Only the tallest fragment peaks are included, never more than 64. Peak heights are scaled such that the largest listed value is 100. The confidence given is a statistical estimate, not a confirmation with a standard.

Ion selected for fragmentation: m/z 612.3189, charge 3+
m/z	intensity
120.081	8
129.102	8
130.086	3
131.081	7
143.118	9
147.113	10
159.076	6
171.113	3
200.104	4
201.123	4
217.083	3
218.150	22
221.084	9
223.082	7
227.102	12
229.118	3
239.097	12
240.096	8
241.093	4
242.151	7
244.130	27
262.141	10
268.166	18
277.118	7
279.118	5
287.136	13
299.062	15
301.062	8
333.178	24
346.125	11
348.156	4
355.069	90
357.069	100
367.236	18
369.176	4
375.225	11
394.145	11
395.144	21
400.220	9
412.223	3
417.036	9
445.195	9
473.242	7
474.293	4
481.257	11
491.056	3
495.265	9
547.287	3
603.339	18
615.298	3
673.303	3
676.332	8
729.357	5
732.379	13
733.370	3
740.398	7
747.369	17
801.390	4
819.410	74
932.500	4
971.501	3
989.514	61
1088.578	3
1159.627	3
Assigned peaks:
147.11,y1+
262.14,y2+
375.23,y3+
474.29,y4+
603.34,y5+
732.38,y6+
819.41,y7+
932.50,y8+
989.51,y9+
495.27,y9++
1088.58,y10+
1159.63,y11+
159.08,b2+
287.14,b3+
400.22,b4+
547.29,b5+
676.33,b6+
747.37,b7+
129.10,y1-H2O+
130.09,y1-NH3+
244.13,y2-H2O+
971.50,y9-H2O+
729.36,b7-H2O+
131.08,a2+
346.13,internal SEE
348.16,internal FEA
445.20,internal SEEV
120.08,imm. F
Sequence: SAQIFEAVGLSEEVIDK (firm, 99%)
PTMs: none
Formula: C81H131N19O29
Monoisotopic mass: 1833.9360 Da
Precursor mass error: -0.6 ppm
Share of listed intensity explained: 43%
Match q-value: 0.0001
Source protein: glutamate synthase (NADH) (LOC113502498, A0A7E5WIC2)
Precursor neutral mass: 1833.935 Da
Order taken from the database: S1-A2

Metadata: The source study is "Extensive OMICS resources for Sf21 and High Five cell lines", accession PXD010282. Species in the dataset: Spodoptera frugiperda and Trichoplusia ni. Protease: trypsin. Fragment peaks have been charge-reduced to 1+ wherever their charge could be determined.